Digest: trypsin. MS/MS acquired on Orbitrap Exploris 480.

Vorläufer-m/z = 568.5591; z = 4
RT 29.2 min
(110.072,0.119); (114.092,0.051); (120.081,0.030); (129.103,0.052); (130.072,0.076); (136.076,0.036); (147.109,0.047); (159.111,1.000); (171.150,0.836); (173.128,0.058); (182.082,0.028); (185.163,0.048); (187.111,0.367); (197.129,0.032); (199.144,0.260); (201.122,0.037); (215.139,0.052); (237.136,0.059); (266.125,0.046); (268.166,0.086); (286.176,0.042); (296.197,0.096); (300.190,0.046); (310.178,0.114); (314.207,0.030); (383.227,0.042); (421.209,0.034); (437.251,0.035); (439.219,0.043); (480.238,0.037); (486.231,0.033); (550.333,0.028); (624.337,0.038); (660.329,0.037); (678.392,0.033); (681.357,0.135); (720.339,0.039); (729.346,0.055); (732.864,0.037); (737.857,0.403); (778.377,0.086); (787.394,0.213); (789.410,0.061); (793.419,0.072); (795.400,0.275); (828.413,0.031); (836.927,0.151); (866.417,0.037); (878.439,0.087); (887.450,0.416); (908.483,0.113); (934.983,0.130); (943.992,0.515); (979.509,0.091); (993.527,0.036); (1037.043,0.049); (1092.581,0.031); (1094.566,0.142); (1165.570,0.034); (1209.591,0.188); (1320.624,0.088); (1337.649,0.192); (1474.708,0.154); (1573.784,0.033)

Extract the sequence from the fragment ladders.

The precursor ion (m/z 568.5591, charge 4+) has a neutral mass of 2270.207 Da.

Take water plus a proton (19.018) as the start and read the y series from the C-terminus:
y2 310.178: +291.160 = a gap that could be K + Y
y3 439.219: +129.041 = E
y4 624.337: +185.118 = K(+57.02)
y5 681.357: +57.020 = G
y6 795.400: +114.043 = N
y7 908.483: +113.083 = L/I
y8 1094.566: +186.083 = W
y9 1209.591: +115.025 = D
y10 1337.649: +128.058 = Q
y11 1474.708: +137.059 = H
y12 1573.784: +99.076 = V
The gap from the last y ion to the whole peptide (MH+) is 697.43, which corresponds to residues not identified by this step

b series (read from the N-terminus; start 1.007, a proton):
b2 199.144: +198.137 = a mass that would fit V + V
b3 286.176: +87.032 = S

Given the precursor mass, the b ion at 286.176 and the y ion at 1573.784 break bonds that are 412.26 apart: residues not identified by this step

These singly charged ions give only part of the sequence: [gap 198.137]S[gap 412.26]VHQDWLNGK[+57.0215]E[gap 291.160]. Read L as L or I.

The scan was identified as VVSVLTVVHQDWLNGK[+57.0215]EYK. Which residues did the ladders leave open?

198.137 = VV (calculated 198.137)
412.26 = VLTV (calculated 412.269)
291.160 = YK (calculated 291.158)
Its calculated mass is 2270.206 Da, and the precursor gives 2270.207.

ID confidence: 0.90
Peak annotations: 171.15: a2+, 943.99: y15++, 887.45: y14++, 737.86: y11++, 795.40: y6+, 199.14: b2+, 787.39: y12++, 1337.65: y10+, 1209.59: y9+, 1474.71: y11+, 836.93: y13++, 1094.57: y8+, 681.36: y5+, 934.98: y15-H2O++, 110.07: immonium H, 310.18: y2+, 908.48: y7+, 296.20: internal VLT-H2O, 1320.62: y10-NH3+, 878.44: y14-H2O++, 778.38: y6-NH3+, 268.17: b3-H2O+, 237.14: internal VH, 173.13: internal TV-CO, 729.35: y11-NH3++, 129.10: y1-H2O+, 215.14: internal LT, 1037.04: y17++, 266.13: internal HQ, 300.19: internal SVL, 439.22: y3+, 286.18: b3+, 624.34: y4+, 201.12: internal TV, 660.33: y10-H2O++, 136.08: immonium Y, 993.53: y16++, 437.25: internal TVVH, 421.21: y3-H2O+, 486.23: internal NGK[+57.0215]E, 1573.78: y12+, 197.13: internal LT-H2O, 828.41: y13-NH3++, 314.21: internal VLT